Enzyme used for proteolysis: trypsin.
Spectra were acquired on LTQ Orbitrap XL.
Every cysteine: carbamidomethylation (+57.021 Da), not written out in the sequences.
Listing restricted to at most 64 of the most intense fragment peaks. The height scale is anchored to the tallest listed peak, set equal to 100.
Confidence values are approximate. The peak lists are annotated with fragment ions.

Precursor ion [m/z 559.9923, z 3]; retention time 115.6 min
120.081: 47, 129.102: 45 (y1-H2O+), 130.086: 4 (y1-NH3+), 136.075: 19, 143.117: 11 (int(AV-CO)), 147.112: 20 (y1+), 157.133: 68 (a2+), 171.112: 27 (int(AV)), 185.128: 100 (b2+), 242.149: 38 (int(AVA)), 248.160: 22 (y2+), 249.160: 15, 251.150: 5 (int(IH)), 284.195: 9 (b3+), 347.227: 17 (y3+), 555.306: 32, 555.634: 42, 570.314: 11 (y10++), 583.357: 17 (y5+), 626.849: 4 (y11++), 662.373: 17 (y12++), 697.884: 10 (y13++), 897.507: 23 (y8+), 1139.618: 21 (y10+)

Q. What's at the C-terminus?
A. Lysine (K)

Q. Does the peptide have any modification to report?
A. None to report.

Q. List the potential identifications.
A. IAVAALNQSNIHVVTK [99%]

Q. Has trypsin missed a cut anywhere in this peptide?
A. Missed sites: 0.

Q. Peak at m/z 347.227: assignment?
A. You are looking at y3+ at m/z 347.227, which corresponds to the last 3 residues (VTK), charge 1+.